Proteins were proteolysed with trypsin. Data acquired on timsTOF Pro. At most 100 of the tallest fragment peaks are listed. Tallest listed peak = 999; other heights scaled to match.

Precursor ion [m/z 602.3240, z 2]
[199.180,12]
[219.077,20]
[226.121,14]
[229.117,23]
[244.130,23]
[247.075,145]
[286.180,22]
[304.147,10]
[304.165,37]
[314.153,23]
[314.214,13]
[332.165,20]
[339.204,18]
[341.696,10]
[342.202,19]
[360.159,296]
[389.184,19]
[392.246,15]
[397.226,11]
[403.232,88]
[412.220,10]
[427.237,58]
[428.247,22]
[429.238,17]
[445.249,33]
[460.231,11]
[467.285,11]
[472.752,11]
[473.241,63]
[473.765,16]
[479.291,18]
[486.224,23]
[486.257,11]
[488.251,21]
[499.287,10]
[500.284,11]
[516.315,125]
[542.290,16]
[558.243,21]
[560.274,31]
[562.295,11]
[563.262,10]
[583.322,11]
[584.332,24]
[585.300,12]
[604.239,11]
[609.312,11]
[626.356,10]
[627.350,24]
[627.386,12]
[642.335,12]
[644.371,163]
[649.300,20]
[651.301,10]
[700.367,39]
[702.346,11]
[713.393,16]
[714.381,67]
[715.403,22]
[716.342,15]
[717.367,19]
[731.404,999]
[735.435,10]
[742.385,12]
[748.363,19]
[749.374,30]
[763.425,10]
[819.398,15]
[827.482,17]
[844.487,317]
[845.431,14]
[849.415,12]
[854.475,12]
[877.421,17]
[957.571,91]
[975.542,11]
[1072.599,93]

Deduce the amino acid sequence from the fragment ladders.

Since the precursor at m/z 602.3240 has charge 2+, its neutral mass is 1202.633 Da.

Here is the y series, read from the C-terminus and starting from water plus a proton (19.018):
y2 304.165: +285.147 = tentatively E + R, or V + W, order unknown
y3 403.232: +99.067 = V
y4 516.315: +113.083 = L/I
y5 644.371: +128.056 = Q
y6 731.404: +87.033 = S
y7 844.487: +113.083 = L/I
y8 957.571: +113.084 = L/I
y9 1072.599: +115.028 = D
How far from the last y ion to MH+? 131.04 = M

b ladder from the N-terminus, baseline proton = 1.007:
b2 247.075: +246.068 = tentatively D + M, order unknown
b3 360.159: +113.084 = L/I
b4 473.241: +113.082 = L/I
b5 560.274: +87.033 = S

Result: MDLLSQLV[gap 285.147], incomplete where a mass is shown. Any L could be I.

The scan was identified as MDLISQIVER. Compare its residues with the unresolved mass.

The gap of 285.147 is ER, calculated 285.144.
The peptide's calculated mass is 1202.633 Da.

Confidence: 0.99
Assignments:
- y2+, 304.165
- y3+, 403.232
- y4+, 516.315
- y5+, 644.371
- y6+, 731.404
- y7+, 844.487
- y8+, 957.571
- y8++, 479.291
- y9+, 1072.599
- b2+, 247.075
- b3+, 360.159
- b4+, 473.241
- b5+, 560.274
- y4-NH3+, 499.287
- y5-H2O+, 626.356
- y5-NH3+, 627.350
- y6-H2O+, 713.393
- y6-NH3+, 714.381
- a2+, 219.077
- a3+, 332.165
- a4+, 445.249
- int. DL, 229.117
- int. DLI, 342.202
- int. SQIV, 428.247